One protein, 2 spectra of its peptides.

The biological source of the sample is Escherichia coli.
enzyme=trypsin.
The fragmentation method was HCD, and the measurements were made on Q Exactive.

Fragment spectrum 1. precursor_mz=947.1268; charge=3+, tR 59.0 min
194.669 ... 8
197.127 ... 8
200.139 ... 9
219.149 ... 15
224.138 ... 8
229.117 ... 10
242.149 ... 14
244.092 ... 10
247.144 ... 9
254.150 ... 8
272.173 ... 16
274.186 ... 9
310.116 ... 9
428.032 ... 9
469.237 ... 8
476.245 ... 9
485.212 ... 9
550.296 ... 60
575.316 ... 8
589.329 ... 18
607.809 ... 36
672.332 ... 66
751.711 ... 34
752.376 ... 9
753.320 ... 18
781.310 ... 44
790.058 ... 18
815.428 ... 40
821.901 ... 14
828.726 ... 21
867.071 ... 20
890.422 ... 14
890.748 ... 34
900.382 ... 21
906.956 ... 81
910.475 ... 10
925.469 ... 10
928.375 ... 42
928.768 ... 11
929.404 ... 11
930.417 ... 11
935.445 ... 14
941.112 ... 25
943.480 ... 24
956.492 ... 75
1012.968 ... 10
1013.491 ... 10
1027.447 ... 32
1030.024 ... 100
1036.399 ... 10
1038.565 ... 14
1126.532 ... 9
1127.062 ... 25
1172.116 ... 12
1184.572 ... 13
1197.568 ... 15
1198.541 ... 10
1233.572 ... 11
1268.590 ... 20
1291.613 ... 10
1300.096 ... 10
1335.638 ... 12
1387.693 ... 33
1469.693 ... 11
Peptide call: GLADDDH[Carbamidomethyl]FVGLAIDEDRQPELTAER
Confidence: 90%
Fragment ions:
219.149 → internal-FV-CO
224.138 → b3-H2O
229.117 → internal-ID
242.149 → b3
247.144 → internal-FV
310.116 → internal-DH[Carbamidomethyl]
476.245 → y4
550.296 → y9²⁺
589.329 → y5
607.809 → y10²⁺
672.332 → y11²⁺
753.320 → a7
781.310 → b7
815.428 → y7
821.901 → y14²⁺
890.422 → y23³⁺
900.382 → a8
906.956 → y16²⁺
925.469 → y8-H2O
928.375 → b8
941.112 → p-H2O³⁺
943.480 → y8
956.492 → y17²⁺
1012.968 → b18²⁺
1027.447 → b9
1030.024 → y18²⁺
1127.062 → y19²⁺
1184.572 → y20²⁺
1233.572 → y21-NH3²⁺
1268.590 → b12

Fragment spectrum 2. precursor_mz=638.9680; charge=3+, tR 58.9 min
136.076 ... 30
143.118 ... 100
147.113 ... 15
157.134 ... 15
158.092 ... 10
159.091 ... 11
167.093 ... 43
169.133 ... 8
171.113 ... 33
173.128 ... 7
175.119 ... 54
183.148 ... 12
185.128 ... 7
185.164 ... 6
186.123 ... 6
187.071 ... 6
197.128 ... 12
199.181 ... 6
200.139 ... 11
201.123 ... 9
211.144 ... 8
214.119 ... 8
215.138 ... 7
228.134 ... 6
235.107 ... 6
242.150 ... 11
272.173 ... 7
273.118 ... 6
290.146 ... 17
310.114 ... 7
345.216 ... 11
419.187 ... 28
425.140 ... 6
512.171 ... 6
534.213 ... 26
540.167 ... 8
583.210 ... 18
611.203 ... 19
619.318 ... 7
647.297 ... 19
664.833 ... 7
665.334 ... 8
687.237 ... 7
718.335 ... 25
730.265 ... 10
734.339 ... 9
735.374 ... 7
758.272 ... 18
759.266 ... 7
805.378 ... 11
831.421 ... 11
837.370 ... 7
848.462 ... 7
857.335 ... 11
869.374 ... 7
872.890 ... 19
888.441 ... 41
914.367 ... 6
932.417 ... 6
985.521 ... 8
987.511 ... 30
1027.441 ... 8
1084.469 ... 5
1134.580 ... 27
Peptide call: GLADDDH[Carbamidomethyl]FVGLAIDEDR
Confidence: 85%
Fragment ions:
143.118 → a2
157.134 → internal-LA-CO
158.092 → y1-NH3
171.113 → b2
175.119 → y1
185.128 → internal-LA
187.071 → internal-AD
242.150 → b3
273.118 → y2-NH3
290.146 → y2
310.114 → internal-DH[Carbamidomethyl]
419.187 → y3
425.140 → internal-DDH[Carbamidomethyl]
534.213 → y4
540.167 → internal-DDDH[Carbamidomethyl]
647.297 → y5
664.833 → y11²⁺
665.334 → y11²⁺ 13C
718.335 → y6
831.421 → y7
837.370 → y14²⁺
872.890 → y15²⁺
888.441 → y8
987.511 → y9
1027.441 → b9
1084.469 → b10
1134.580 → y10

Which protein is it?
Flavodoxin 1 (fldA, P61951).

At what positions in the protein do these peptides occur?
GLADDDHFVGLAIDEDR (132-148), GLADDDHFVGLAIDEDRQPELTAER (132-156).

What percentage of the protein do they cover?
Sequence coverage is 14% (25 of 176 residues).